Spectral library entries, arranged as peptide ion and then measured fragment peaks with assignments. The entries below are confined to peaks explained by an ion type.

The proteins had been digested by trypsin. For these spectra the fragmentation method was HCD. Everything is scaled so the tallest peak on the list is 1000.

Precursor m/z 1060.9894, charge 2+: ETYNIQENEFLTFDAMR
    175.12 | 162 <y1>
    200.14 | 546 <internal NI-CO>
    203.10 | 61 <a2>
    213.09 | 152 <b2-H2O>
    228.13 | 373 <internal NI>
    231.10 | 143 <b2>
    258.11 | 74 <internal QE>
    278.11 | 494 <internal YN>
    376.15 | 160 <b3-H2O>
    377.20 | 352 <y3>
    379.16 | 77 <internal TYN>
    394.16 | 62 <b3>
    490.20 | 201 <b4-H2O>
    491.19 | 110 <b4-NH3>
    492.23 | 165 <y4>
    508.21 | 243 <b4>
    603.28 | 217 <b5-H2O>
    621.29 | 175 <b5>
    639.30 | 222 <y5>
    732.33 | 75 <b6-NH3>
    740.34 | 490 <y6>
    853.42 | 264 <y7>
    1000.50 | 433 <y8>
    1111.53 | 58 <y9-H2O>
    1129.53 | 241 <y9>
    1226.57 | 66 <y10-NH3>
    1243.58 | 552 <y10>
    1354.62 | 147 <y11-H2O>
    1372.62 | 588 <y11>
    1482.67 | 180 <b12>
    1483.65 | 404 <y12-NH3>
    1500.68 | 1000 <y12>
    1613.77 | 332 <y13>
Estimated confidence: 99%